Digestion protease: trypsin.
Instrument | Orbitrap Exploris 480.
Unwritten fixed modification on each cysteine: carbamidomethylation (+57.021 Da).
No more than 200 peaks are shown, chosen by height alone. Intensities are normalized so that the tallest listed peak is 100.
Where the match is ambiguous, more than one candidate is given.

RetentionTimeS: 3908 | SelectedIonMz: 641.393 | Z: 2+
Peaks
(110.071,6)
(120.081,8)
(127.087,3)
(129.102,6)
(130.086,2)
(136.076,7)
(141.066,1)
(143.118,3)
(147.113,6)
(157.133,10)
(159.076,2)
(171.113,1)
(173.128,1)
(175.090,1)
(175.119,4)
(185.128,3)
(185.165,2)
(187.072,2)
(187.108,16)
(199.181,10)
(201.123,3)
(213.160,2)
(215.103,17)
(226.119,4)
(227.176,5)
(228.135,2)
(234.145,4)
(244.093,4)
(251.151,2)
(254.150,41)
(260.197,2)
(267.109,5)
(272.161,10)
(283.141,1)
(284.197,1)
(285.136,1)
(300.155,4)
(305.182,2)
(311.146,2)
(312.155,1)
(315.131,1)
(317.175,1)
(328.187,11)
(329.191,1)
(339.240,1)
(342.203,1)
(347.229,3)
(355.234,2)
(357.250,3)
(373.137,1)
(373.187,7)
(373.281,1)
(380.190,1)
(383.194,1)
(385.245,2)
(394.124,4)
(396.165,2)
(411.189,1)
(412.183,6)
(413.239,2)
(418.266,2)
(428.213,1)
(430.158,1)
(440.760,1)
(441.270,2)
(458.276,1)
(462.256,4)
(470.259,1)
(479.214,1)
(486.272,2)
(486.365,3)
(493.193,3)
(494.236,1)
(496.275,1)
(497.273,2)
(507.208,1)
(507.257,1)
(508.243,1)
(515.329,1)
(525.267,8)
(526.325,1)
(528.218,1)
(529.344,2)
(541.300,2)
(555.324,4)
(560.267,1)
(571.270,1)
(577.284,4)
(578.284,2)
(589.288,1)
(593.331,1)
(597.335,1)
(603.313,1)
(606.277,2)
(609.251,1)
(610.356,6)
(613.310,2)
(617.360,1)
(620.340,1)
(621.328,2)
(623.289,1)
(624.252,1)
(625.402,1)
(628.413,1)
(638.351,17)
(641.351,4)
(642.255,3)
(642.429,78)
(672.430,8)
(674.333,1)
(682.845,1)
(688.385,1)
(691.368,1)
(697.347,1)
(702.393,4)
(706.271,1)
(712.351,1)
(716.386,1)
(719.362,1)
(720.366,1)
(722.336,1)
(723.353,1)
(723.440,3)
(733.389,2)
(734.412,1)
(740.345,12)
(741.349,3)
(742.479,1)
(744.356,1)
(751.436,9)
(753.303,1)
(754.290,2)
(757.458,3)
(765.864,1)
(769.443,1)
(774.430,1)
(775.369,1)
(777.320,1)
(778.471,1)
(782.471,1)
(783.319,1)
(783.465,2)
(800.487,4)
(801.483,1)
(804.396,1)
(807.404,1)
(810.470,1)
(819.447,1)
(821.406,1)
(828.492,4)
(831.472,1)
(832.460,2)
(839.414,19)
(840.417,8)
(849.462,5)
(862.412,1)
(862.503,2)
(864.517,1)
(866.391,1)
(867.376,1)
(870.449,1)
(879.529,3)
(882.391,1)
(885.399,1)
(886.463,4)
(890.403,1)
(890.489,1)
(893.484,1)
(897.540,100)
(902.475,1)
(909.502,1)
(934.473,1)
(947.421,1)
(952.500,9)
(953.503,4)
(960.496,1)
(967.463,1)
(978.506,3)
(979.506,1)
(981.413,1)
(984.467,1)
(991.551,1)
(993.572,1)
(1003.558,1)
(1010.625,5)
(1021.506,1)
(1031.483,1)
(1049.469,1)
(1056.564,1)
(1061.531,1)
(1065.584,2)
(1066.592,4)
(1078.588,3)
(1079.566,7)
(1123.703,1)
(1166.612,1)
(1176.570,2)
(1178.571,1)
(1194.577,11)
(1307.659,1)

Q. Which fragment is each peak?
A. 129.102 y1-H2O, 130.086 y1-NH3, 141.066 b2-H2O, 147.113 y1, 159.076 b2, 254.150 b3-H2O, 260.197 y2, 272.161 b3, 283.141 internal PQG, 300.155 internal GEL, 315.131 internal QGE, 357.250 a4, 373.281 y3, 385.245 b4, 412.183 internal PQGE, 413.239 internal GELL, 428.213 internal QGEL, 440.760 y8-NH3 2+, 486.365 y4, 525.267 internal PQGEL, 593.331 b6-NH3, 610.356 b6, 638.351 internal PQGELL, 672.430 y6, 782.471 y7-H2O, 783.465 y7-NH3, 800.487 y7, 801.483 y7 13C, 879.529 y8-H2O, 897.540 y8, 909.502 b9, 1010.625 y9, 1123.703 y10

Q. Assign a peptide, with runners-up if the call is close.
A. GTLIPQGELLIK
Assignment confidence: almost certain

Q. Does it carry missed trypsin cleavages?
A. No missed sites.

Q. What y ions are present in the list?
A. y1, y2, y3, y4, y6, y7, y8, y9 and y10.